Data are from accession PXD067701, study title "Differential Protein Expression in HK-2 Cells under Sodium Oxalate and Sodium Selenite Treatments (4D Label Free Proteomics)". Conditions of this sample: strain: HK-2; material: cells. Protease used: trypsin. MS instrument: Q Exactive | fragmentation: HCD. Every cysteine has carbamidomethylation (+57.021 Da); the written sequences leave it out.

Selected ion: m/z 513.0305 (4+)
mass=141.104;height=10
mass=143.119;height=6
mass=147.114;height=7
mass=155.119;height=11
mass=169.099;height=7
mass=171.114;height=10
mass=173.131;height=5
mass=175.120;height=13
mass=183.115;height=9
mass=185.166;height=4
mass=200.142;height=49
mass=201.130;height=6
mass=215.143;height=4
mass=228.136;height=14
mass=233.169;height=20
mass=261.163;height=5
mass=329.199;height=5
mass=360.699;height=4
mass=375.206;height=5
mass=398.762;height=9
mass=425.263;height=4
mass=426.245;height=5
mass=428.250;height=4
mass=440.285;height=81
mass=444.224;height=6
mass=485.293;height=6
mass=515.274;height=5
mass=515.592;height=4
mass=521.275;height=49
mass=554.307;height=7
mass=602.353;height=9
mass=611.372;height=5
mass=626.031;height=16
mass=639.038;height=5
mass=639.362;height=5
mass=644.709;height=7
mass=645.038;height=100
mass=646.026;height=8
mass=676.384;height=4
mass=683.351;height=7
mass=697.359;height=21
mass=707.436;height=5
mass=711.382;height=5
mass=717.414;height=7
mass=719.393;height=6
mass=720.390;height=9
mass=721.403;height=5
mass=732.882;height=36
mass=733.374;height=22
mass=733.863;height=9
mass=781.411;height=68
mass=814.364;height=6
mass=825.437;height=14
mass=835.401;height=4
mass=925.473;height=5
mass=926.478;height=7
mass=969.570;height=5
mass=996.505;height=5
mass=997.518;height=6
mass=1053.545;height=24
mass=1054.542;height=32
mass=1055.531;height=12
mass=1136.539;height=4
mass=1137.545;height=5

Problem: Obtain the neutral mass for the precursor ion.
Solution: Subtract 1.00728 from the m/z and multiply the result by 4: 2048.093 Da.

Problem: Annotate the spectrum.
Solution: 175.12 = y1, 425.26 = y3, 554.31 = y4, 683.35 = y5, 1136.54 = y9, 697.36 = y11++, 732.88 = y12++, 781.41 = y13++, 521.28 = y13+++, 228.14 = b2, 375.21 = b3, 639.36 = b6-NH3, 200.14 = a2, 1137.55 = y9 iso1

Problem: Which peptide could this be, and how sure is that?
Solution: NIFLPATRPPCVEELHR (prob. 0.99)